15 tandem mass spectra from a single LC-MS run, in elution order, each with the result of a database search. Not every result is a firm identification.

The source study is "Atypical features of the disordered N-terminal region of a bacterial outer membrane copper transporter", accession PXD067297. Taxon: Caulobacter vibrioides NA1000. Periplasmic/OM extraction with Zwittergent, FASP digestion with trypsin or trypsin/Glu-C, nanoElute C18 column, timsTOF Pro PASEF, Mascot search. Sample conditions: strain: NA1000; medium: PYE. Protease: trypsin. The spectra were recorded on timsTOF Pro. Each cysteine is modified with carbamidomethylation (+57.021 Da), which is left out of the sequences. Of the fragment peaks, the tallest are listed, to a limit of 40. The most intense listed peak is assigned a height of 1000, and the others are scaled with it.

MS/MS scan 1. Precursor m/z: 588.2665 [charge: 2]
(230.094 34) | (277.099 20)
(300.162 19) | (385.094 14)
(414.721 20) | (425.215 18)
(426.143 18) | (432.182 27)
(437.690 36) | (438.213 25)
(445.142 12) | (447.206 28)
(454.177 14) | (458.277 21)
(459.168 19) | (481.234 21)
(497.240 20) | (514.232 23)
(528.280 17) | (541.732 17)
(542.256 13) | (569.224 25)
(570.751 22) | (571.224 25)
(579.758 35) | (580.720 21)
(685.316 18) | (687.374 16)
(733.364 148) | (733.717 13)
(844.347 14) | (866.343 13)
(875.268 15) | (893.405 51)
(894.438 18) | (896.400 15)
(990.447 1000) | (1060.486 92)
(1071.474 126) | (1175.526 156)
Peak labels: 426.14 b4-NH3; 447.21 y8²⁺; 458.28 y5-H2O; 459.17 internal PCGSG; 579.76 parent-NH3²⁺; 733.36 y7; 893.41 y8; 990.45 y9; 1175.53 parent
Assignment: NAPCPCGSGKK [90%]
Matched intensity: 65% | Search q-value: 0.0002

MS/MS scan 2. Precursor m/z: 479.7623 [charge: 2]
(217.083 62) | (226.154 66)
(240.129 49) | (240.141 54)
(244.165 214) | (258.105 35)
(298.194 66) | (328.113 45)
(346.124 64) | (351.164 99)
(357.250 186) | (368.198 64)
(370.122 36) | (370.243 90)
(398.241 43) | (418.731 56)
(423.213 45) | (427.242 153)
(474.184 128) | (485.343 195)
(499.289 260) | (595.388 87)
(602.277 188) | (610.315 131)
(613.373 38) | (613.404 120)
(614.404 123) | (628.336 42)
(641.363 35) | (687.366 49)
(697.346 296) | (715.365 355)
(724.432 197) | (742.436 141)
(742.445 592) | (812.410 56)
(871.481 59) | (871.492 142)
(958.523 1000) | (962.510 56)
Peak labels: 217.08 b2; 226.15 y2-H2O; 244.17 y2; 328.11 b3-H2O; 346.12 b3; 357.25 y3; 370.24 internal QKL; 427.24 y7-H2O²⁺; 474.18 b4; 485.34 y4; 499.29 internal EQKL; 602.28 b5; 613.40 y5; 687.37 a6; 697.35 b6-H2O; 715.37 b6; 724.43 y6-H2O; 742.45 y6; 812.41 b7; 871.49 y7; 958.52 parent
Assignment: SEEQKLPK [99%]
Matched intensity: 78% | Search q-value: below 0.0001

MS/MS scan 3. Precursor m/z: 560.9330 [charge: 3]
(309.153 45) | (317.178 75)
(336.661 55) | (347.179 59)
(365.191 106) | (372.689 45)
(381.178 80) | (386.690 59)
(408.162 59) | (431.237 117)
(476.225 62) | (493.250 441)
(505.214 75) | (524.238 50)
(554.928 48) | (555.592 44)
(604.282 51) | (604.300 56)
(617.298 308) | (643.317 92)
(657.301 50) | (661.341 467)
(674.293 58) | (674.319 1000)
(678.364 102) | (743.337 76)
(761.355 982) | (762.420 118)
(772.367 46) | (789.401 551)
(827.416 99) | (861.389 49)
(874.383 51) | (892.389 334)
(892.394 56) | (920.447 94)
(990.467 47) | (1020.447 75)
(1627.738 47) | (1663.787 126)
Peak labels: 309.15 y5²⁺; 347.18 b3-H2O; 365.19 b3; 381.18 y7²⁺; 386.69 b7-NH3²⁺; 431.24 y3; 476.23 b4-NH3; 493.25 b4; 524.24 b10-NH3²⁺; 554.93 parent-H2O³⁺; 617.30 y5; 657.30 y6-NH3; 661.34 b6; 674.32 y6; 743.34 y7-H2O; 761.36 y7; 772.37 b7-NH3; 789.40 b7; 874.38 y8-H2O; 892.39 y8; 920.45 b8; 1020.45 y9
Assignment: LNHQPAQMSGGEQQR [99%]
Matched intensity: 76% | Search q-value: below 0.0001

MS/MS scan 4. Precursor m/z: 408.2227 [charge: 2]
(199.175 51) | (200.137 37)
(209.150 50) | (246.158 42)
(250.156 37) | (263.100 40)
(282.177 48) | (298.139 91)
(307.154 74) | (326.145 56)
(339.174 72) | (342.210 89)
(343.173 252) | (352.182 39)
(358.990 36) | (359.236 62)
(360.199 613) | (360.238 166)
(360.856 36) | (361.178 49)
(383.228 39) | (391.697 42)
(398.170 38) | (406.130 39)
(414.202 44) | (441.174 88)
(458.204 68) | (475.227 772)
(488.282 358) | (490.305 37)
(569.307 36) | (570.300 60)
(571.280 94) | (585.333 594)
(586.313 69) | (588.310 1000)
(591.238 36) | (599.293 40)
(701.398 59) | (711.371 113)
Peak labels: 200.14 a2; 246.16 y2; 343.17 y3-NH3; 360.20 y3; 414.20 internal IDNA; 458.20 y4-NH3; 475.23 y4; 570.30 b5; 571.28 y5-NH3; 588.31 y5; 701.40 y6
Assignment: NLIDNAR [99%]
Matched intensity: 55% | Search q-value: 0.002

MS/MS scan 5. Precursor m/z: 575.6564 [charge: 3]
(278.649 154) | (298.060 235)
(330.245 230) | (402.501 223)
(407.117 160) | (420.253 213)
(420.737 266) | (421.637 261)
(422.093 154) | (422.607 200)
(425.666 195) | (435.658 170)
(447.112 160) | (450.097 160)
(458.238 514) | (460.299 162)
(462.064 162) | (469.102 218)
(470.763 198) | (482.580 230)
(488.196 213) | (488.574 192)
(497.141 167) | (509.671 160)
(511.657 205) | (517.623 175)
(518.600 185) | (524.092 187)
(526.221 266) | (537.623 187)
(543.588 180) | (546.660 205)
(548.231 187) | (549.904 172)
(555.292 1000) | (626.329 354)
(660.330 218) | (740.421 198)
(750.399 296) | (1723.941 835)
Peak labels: 420.74 y8²⁺; 458.24 y4; 555.29 y5; 626.33 y6
Assignment: ILSKDKEATLAPPGER [90%]
Matched intensity: 22% | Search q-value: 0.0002

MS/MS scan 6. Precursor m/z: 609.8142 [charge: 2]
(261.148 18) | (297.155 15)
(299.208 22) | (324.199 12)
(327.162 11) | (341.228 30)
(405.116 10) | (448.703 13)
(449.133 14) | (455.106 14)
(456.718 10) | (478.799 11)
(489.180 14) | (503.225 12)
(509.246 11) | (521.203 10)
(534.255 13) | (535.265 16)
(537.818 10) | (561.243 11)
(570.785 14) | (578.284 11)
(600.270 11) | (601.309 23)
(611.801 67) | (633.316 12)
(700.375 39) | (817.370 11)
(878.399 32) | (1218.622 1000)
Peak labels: 324.20 b3-NH3; 341.23 b3; 509.25 y9-NH3²⁺; 601.31 parent-NH3²⁺; 700.38 b6; 878.40 y8; 1218.62 parent
Assignment: ALRPFDEGGTR [60%]; alternatively anything else [40%]

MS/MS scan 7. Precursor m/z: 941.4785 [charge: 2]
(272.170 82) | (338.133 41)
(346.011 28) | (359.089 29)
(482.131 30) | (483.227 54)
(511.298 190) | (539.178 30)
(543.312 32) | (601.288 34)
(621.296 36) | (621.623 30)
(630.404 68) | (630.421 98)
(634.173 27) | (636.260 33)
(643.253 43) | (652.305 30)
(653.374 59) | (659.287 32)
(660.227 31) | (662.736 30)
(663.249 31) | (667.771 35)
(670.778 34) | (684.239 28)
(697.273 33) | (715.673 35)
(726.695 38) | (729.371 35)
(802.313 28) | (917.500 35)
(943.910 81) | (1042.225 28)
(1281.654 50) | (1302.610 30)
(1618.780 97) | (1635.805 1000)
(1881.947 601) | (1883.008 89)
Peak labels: 272.17 y2; 511.30 y5; 653.37 y7; 1281.65 y13; 1618.78 y16-NH3; 1635.81 y16; 1881.95 parent
Assignment: FVPQEQSGLNEAAPAAPR [90%]
Matched intensity: 62% | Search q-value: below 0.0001

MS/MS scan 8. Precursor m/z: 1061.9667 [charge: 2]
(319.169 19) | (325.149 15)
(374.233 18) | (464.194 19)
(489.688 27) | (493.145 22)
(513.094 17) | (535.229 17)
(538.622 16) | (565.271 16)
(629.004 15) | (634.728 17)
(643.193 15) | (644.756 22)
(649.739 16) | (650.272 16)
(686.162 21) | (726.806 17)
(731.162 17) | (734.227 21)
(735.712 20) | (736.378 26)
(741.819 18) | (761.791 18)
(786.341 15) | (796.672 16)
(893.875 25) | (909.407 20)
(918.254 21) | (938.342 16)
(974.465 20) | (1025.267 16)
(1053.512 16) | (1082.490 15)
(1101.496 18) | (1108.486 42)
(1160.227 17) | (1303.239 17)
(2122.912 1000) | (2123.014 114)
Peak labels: 464.19 y3; 535.23 y4; 909.41 y17²⁺; 1082.49 b11-H2O; 2122.91 parent
Assignment: FGTPYAGGYSVDTNTGAECR [60%]; alternatively anything else [40%]

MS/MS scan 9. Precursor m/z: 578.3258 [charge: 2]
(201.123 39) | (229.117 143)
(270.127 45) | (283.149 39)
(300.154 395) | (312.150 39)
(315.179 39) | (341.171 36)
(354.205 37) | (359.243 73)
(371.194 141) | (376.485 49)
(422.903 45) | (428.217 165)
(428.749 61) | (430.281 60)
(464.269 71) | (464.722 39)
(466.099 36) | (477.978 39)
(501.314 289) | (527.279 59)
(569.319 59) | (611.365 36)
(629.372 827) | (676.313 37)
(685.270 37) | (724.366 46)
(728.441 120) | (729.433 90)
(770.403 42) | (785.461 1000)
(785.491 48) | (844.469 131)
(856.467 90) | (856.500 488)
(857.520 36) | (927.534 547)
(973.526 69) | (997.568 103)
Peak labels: 201.12 a2; 229.12 b2; 300.15 b3; 359.24 y3; 371.19 b4; 428.22 b5; 428.75 y9²⁺; 430.28 y4; 464.27 y10²⁺; 501.31 y5; 527.28 b6; 569.32 parent-H2O²⁺; 629.37 y6; 728.44 y7; 785.46 y8; 856.50 y9; 927.53 y10
Assignment: DLAAGVQAAIAR [99%]
Matched intensity: 79% | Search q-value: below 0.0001

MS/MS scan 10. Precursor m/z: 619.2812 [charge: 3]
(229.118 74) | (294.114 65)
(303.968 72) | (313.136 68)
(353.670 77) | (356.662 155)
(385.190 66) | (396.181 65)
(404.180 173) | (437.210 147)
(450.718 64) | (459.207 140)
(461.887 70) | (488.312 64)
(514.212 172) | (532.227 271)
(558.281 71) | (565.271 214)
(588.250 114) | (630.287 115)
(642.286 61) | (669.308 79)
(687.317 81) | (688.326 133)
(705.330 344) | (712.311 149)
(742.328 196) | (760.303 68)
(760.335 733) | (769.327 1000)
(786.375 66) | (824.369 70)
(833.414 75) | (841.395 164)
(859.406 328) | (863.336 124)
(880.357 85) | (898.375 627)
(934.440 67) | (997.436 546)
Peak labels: 229.12 internal LD; 356.66 y5²⁺; 437.21 y3; 459.21 internal TELD; 514.21 b5-H2O; 532.23 b5; 565.27 y4; 705.33 y6-CH4SO; 712.31 y5; 742.33 b7-H2O; 760.34 b7; 769.33 y6; 841.40 b8-H2O; 859.41 b8; 880.36 y7-H2O; 898.38 y7; 997.44 y8
Assignment: TAETELDVVEGM[Oxidation]QFDR [99%]
Matched intensity: 74% | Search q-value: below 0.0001

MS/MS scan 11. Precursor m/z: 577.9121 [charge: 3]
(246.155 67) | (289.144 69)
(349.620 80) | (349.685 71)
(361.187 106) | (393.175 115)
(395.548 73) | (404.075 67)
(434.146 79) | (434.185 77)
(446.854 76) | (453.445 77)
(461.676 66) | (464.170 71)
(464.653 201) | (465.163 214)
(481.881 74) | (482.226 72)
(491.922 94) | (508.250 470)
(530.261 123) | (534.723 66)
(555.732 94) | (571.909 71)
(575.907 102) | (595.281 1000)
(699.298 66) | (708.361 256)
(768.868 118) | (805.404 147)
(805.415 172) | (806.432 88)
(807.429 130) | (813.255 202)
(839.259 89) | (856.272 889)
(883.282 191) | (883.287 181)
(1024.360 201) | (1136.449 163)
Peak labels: 361.19 y3; 555.73 b9-NH3²⁺; 571.91 parent-H2O³⁺; 595.28 y10²⁺
Assignment: M[Oxidation]HEEEEIRGEDADR [60%]; alternatively anything else [40%]

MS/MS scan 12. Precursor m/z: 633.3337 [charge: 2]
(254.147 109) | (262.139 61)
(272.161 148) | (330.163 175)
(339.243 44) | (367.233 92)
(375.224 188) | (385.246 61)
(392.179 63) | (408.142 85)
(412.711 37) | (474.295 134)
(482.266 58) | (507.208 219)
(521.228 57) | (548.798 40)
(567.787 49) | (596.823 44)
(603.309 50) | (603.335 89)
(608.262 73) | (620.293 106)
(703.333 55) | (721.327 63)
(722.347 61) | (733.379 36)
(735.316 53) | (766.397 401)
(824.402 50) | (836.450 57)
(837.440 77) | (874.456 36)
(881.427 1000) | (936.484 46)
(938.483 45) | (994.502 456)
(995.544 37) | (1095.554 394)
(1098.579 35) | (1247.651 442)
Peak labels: 254.15 b3-H2O; 262.14 y2; 272.16 b3; 367.23 b4-H2O; 375.22 y3; 385.25 b4; 392.18 internal IDY; 408.14 internal DYE; 474.30 y4; 482.27 b5-H2O; 507.21 internal DYEV; 521.23 internal IDYE; 603.34 y5; 766.40 y6; 881.43 y7; 994.50 y8; 1095.55 y9
Assignment: GITIDYEVIDK [99%]
Matched intensity: 68% | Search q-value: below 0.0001

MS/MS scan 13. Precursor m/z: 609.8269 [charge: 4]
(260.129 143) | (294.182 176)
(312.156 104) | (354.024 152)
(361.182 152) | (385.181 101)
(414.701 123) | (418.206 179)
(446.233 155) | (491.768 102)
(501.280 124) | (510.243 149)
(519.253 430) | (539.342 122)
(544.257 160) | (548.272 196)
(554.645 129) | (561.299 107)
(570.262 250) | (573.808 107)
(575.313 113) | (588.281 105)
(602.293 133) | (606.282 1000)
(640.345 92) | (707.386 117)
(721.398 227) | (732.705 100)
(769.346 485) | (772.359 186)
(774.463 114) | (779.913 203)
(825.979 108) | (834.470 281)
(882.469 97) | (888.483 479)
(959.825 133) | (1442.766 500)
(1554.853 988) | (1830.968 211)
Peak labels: 260.13 y5²⁺; 361.18 y3; 385.18 y7²⁺; 418.21 y4; 519.25 y5; 588.28 y6-H2O; 606.28 y6; 721.40 b12²⁺; 769.35 y7; 834.47 b14²⁺; 1554.85 b13
Assignment: KPTLVYEERPVELLYSTGADR [90%]
Matched intensity: 46% | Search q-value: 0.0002

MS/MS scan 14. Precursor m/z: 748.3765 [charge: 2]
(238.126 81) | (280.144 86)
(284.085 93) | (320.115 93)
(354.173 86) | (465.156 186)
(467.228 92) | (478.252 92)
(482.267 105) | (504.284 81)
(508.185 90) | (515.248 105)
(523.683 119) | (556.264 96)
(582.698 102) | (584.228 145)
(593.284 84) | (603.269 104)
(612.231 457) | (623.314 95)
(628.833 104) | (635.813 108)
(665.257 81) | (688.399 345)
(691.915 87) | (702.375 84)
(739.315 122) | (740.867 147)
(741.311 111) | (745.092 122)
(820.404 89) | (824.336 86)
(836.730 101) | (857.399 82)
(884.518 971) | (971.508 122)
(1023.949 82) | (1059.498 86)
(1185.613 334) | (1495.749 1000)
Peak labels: 504.28 y4; 612.23 b5; 688.40 y6; 884.52 y8; 1185.61 y11; 1495.75 parent
Assignment: YFDGEPVIAEISR [90%]
Matched intensity: 48% | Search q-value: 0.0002

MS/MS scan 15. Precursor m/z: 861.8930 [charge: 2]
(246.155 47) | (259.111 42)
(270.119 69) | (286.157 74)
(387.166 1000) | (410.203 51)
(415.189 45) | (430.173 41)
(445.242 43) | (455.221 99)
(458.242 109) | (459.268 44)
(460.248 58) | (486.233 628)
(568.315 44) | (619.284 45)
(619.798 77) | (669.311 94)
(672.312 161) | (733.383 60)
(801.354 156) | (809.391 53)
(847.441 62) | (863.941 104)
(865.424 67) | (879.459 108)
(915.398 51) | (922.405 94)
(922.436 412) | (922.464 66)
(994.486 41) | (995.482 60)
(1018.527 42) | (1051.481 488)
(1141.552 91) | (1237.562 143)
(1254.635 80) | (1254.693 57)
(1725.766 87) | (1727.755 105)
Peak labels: 246.16 y2; 259.11 b2; 286.16 internal VW; 387.17 b3; 430.17 internal WEGG; 458.24 a4; 459.27 y4; 486.23 b4; 619.28 y11²⁺; 672.31 b5; 801.35 b6; 865.42 y8; 915.40 b8; 922.44 y9; 1051.48 y10; 1237.56 y11
Assignment: [Gln->pyro-Glu]-QFQVWEGGGEYNVAR [99%]
Matched intensity: 68% | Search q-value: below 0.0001